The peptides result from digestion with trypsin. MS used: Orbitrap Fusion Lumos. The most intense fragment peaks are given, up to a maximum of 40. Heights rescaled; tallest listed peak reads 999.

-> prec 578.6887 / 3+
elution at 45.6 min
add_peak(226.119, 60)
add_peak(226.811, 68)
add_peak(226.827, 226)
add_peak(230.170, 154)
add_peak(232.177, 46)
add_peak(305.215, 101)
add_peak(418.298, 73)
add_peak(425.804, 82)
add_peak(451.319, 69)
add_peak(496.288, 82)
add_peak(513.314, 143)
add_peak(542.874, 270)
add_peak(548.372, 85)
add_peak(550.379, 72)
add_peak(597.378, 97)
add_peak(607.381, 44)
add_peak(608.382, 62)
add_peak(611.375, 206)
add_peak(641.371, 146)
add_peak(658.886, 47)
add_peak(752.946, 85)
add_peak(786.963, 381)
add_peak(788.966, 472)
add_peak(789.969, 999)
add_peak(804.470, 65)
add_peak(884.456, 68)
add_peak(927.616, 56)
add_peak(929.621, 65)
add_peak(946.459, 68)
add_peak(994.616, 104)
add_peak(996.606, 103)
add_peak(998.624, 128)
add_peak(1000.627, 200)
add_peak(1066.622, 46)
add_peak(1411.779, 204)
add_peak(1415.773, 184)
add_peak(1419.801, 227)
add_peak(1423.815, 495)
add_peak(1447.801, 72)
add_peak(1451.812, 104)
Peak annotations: 305.215 -> intact tag | 418.298 -> b1 | 425.804 -> b2(2+) | 496.288 -> y4-NH3 | 513.314 -> y4 | 611.375 -> b5(2+) | 641.371 -> y5 | 658.886 -> y8(2+) | 884.456 -> y7
Matches:
- (tmtpro)-LK(tmtpro)NEQPQIR [0.90]
Share of listed intensity explained: 15%
Bonds covered: 4 of 8
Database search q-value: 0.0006
Measured neutral mass: 1733.044 Da
Residues the ladder does not order: N3-E4, P6-R9